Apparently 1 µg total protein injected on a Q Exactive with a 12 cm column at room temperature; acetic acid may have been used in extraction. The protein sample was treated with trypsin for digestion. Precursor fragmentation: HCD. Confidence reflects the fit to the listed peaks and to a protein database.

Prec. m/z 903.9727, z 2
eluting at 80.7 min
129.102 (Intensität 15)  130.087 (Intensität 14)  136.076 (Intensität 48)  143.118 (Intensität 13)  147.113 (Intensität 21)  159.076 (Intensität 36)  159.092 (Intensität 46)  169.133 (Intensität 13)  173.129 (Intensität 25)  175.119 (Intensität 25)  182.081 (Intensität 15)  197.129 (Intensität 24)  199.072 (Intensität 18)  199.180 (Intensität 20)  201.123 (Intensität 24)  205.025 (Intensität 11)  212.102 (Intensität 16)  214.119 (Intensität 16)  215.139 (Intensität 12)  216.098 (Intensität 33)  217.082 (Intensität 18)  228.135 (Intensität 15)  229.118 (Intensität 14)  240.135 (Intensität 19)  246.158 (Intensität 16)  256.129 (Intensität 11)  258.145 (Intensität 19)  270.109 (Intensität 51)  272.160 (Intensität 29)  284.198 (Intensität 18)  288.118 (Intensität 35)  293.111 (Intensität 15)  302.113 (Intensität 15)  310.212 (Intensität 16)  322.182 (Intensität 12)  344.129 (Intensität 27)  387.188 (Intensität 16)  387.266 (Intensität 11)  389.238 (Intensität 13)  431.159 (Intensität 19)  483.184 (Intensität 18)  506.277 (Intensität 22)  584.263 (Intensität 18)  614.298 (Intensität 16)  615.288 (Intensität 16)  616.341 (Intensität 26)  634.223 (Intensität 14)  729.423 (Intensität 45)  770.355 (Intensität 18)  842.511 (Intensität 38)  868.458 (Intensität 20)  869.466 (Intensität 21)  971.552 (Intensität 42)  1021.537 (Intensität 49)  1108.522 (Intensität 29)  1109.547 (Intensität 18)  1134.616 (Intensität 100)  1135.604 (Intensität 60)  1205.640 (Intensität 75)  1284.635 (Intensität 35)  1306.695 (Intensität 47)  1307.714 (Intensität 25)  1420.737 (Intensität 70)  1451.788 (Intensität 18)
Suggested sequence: ASEVNTAYEIIEQLAR 0.90
Mods: none
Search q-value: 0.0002
Neutral mass: 1805.931 Da
Stretches of unproven order: E12-L14
Ion assignments: 136.08 [immonium Y]; 159.08 [b2]; 175.12 [y1]; 199.07 [internal-SE-H2O]; 201.12 [internal-EV-CO]; 214.12 [internal-VN]; 216.10 [internal-NT]; 217.08 [internal-SE]; 229.12 [internal-EV]; 246.16 [y2]; 270.11 [b3-H2O]; 288.12 [b3]; 293.11 [internal-YE]; 387.19 [b4]; 584.26 [b6-H2O]; 616.34 [y5]; 729.42 [y6]; 842.51 [y7]; 868.46 [y15++]; 971.55 [y8]; 1134.62 [y9]; 1205.64 [y10]; 1306.70 [y11]; 1420.74 [y12]